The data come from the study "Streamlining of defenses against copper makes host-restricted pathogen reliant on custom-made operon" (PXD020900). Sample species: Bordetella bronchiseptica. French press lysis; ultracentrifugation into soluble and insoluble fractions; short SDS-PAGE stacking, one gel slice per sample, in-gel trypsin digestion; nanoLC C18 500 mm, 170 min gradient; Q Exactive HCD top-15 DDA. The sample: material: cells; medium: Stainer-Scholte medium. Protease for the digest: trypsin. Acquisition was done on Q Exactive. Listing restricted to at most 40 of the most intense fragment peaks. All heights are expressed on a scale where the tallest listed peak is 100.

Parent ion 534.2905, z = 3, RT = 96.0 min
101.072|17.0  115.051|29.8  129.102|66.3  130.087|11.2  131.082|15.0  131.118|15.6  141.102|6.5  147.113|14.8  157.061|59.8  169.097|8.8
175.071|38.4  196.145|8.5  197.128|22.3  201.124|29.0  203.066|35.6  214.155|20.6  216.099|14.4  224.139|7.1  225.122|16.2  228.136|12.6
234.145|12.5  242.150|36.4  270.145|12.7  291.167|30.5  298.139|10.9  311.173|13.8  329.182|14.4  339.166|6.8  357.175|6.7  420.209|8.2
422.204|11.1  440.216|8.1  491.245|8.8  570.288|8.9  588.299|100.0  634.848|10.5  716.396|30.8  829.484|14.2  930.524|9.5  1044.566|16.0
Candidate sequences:
#1 SDIQLNTLKPAEGSK - near certain
Molecular formula: C68H117N19O25 | Calculated mass: 1599.8468 Da | Precursor error: +1.8 ppm | Matched intensity: 70% | Backbone bonds with an ion: 11 of 14 | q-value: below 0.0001 | Species: Bordetella bronchiseptica | Order taken from the database: S1-D2, I3-L5
Annotated peaks: 147.11 is y1, 234.15 is y2, 291.17 is y3, 420.21 is y4, 491.25 is y5, 588.30 is y6, 716.40 is y7, 829.48 is y8, 930.52 is y9, 1044.57 is y10, 203.07 is b2, 129.10 is y1-H2O, 130.09 is y1-NH3, 570.29 is y6-H2O, 634.85 is y12-NH3 2+, 298.14 is b3-H2O, 175.07 is a2, 141.10 is int(PA-CO), 169.10 is int(PA), 214.16 is int(IQ-CO), 216.10 is int(NT), 228.14 is int(LN), 242.15 is int(IQ), 311.17 is int(LNT-H2O), 329.18 is int(LNT), 357.18 is int(DIQ), 101.07 is immonium Q